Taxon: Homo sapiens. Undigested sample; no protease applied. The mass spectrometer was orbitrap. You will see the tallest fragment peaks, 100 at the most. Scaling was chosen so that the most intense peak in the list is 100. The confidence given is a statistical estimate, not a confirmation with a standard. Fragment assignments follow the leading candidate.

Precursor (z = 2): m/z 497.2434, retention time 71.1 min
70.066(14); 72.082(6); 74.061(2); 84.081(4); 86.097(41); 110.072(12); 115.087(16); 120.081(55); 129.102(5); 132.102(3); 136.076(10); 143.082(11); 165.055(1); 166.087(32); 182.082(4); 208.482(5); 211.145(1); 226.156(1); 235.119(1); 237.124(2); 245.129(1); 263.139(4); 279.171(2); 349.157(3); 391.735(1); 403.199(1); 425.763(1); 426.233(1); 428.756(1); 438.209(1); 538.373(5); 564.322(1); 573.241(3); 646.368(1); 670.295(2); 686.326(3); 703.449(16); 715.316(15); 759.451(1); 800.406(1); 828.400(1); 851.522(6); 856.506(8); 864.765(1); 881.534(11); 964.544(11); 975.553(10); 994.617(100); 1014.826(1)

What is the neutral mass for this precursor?
992.472 Da, which is the difference m/z − 1.00728 multiplied by 2.

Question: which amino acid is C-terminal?
Phenylalanine, F.

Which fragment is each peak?
imm F	120.081
imm L/I	86.097
y(1)	166.087
a(2)	115.087
b(7)	715.316
imm H	110.072
b(2)	143.082
imm Y	136.076
b(7)-H2O++	349.157
y(2)	279.171
imm T	74.061
a(8)	800.406
b(5)	438.209
b(8)	828.400

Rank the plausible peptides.
  AATGHYNLF (90%)

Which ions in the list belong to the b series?
b2, b5, b7 and b8.